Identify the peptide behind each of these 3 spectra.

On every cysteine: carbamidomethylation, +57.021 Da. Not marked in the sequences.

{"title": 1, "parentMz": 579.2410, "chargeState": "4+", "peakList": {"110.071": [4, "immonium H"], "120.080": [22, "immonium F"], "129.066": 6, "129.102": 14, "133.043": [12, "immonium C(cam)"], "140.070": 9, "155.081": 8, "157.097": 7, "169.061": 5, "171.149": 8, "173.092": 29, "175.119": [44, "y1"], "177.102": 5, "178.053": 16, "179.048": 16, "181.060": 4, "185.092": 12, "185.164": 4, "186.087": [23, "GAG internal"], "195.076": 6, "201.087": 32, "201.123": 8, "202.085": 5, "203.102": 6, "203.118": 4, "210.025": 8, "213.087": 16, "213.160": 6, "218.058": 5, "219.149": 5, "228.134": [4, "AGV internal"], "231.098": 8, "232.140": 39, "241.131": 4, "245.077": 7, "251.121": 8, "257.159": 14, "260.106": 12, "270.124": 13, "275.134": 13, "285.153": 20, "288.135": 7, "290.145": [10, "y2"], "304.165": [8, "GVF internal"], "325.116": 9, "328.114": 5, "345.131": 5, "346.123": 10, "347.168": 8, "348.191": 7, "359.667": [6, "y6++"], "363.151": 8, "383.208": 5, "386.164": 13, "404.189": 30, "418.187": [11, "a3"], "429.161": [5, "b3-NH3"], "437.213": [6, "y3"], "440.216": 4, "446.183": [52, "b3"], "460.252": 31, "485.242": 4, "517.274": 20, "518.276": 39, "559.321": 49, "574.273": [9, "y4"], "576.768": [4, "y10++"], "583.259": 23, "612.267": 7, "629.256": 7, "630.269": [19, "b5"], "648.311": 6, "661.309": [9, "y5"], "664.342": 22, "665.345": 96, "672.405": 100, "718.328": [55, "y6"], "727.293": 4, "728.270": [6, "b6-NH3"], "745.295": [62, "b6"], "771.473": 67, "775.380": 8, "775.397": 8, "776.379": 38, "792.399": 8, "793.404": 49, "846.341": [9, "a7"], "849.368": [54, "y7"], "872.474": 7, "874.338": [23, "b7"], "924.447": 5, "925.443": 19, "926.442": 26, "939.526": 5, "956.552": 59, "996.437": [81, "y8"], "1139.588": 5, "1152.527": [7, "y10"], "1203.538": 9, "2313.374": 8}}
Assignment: RECPSDECGAGVFMGSHFDR [0.99]
Formula: C94H140N30O33S3 | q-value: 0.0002 | Protein: Ubiquitin-ribosomal protein eS31 fusion protein (Rps27a, P62983)

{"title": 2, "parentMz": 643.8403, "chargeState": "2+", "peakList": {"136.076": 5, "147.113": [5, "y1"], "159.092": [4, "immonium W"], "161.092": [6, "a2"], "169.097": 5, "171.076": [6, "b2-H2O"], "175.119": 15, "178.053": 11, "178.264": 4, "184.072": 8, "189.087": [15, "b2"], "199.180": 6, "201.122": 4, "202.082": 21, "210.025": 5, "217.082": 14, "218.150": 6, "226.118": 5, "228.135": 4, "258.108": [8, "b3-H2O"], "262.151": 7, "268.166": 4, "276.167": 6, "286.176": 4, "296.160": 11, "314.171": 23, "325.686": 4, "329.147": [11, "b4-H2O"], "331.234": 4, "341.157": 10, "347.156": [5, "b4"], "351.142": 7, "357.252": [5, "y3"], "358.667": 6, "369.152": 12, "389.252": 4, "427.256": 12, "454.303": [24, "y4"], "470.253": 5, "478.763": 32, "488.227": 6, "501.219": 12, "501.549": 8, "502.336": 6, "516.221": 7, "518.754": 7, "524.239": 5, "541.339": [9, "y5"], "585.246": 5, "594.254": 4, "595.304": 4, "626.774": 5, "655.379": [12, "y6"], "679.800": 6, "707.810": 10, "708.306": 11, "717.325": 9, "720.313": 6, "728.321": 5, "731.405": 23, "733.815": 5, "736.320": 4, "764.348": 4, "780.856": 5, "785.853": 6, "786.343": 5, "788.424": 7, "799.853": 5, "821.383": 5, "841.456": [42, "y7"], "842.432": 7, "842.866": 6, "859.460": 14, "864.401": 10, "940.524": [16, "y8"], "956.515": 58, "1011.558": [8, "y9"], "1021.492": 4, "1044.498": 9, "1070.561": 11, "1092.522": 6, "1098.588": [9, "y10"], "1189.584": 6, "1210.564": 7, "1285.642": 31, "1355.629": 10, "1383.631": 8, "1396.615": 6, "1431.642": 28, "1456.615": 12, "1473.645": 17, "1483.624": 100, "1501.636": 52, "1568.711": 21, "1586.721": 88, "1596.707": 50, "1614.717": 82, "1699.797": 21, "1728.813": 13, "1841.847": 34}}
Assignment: TSSAVWNSPPLK [0.90]
Formula: C58H91N15O18 | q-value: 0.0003 | Protein: Inner centromere protein (Incenp, Q9WU62)

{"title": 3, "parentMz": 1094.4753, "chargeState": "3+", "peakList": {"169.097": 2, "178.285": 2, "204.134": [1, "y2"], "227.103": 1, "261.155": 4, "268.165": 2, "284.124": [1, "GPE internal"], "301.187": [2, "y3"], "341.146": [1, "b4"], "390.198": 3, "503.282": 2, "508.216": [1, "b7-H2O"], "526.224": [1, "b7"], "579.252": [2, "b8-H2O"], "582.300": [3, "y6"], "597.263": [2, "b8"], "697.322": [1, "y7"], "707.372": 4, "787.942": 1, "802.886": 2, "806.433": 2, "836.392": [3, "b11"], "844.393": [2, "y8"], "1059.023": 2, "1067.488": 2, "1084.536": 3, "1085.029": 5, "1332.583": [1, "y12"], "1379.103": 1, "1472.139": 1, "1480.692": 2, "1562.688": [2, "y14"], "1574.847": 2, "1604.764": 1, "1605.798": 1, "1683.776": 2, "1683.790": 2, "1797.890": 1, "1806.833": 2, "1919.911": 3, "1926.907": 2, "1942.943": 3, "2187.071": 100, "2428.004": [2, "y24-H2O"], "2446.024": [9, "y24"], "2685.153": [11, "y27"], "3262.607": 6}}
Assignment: GGPEGGAAPAAPCAAGSGPADTEMEEVFDHGSPGK [0.90]
Formula: C136H205N39O52S2 | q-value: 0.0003 | Protein: SWI/SNF-related matrix-associated actin-dependent regulator of chromatin subfamily A member 5 (Smarca5, Q91ZW3)

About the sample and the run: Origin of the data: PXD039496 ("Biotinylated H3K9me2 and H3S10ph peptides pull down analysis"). Sample: Mus musculus. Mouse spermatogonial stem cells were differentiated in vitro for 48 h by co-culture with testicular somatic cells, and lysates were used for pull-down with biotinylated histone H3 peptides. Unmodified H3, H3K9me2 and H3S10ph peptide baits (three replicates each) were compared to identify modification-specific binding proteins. Protein cleavage by trypsin. The instrument in this experiment was Orbitrap Fusion Lumos. Charge deconvolution was applied to those fragments whose charge was readable.